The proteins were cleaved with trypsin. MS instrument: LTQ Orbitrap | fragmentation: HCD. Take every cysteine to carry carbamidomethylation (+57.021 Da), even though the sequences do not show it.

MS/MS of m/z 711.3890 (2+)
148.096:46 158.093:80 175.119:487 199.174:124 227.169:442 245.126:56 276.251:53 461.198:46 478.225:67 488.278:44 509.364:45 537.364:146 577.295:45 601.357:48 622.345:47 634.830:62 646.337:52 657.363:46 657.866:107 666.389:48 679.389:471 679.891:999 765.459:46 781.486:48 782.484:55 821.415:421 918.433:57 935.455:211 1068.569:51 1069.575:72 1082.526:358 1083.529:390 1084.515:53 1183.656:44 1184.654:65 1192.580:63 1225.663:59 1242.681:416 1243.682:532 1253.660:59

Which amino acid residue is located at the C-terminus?
The residue is arginine (R).

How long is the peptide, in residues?
Its length is 11 residues.

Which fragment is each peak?
  158.09 y1-NH3
  175.12 y1
  276.25 b2-CH4SO
  461.20 y4-NH3
  478.23 y4
  537.36 b4-CH4SO
  577.30 y5
  601.36 b4
  679.39 prec-CH4SO 2+
  781.49 b6-CH4SO
  821.42 y7
  918.43 y8-NH3
  935.46 y8
  1082.53 y9
  1083.53 y9 isotope
  1183.66 b10-CH4SO
  1225.66 y10-NH3
  1242.68 y10
  1243.68 y10 isotope

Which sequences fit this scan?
{"(+32.06)-M(+15.99)K(+32.06)FNPFVTSDR": "highly likely"}

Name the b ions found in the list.
b4.

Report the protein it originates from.
Large ribosomal subunit protein uL24 (Rpl26, P61255), residues 1 to 11.

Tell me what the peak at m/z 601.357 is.
m/z 601.357 is identified as b4, representing the first 4 residues (MKFN), charge 1+.

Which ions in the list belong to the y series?
y1, y4, y5, y7, y8, y9 and y10.